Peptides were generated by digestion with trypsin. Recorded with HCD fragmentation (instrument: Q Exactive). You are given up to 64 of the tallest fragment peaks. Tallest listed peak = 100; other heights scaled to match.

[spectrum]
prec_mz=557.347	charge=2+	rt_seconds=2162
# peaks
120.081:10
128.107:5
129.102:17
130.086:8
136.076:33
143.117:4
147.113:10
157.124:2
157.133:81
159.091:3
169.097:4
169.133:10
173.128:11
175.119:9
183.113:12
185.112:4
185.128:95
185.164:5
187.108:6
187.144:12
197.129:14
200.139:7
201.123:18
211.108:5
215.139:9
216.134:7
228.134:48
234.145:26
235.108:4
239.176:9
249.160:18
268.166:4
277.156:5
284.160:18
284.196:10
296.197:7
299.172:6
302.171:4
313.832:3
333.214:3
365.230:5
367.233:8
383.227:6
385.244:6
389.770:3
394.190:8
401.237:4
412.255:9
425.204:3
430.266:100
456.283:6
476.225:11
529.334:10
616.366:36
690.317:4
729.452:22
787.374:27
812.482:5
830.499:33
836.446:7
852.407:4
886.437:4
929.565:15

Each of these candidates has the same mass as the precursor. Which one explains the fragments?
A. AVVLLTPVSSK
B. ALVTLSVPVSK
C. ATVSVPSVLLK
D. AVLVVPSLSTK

Best fit: B
b and y ions matched in the spectrum: 2 for A, 13 for B, 1 for C and 3 for D.

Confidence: very strong, 99%
Peaks accounted for: 147.113 is y1 | 234.145 is y2 | 333.214 is y3 | 430.266 is y4 | 529.334 is y5 | 616.366 is y6 | 729.452 is y7 | 365.230 is y7²⁺ | 830.499 is y8 | 929.565 is y9 | 185.128 is b2 | 284.196 is b3 | 385.244 is b4 | 129.102 is y1-H2O | 130.086 is y1-NH3 | 216.134 is y2-H2O | 412.255 is y4-H2O | 812.482 is y8-H2O | 456.283 is y9-H2O²⁺ | 367.233 is b4-H2O | 157.133 is a2 | 169.097 is int. SV-H2O | 169.133 is int. VP-CO | 173.128 is int. VT-CO | 183.113 is int. VT-H2O | 187.108 is int. SV | 187.144 is int. TL-CO | 197.129 is int. VP | 201.123 is int. VT | 215.139 is int. TL | 284.160 is int. SVP | 296.197 is int. VPV | 302.171 is int. TLS | 383.227 is int. SVPV | 401.237 is int. VTLS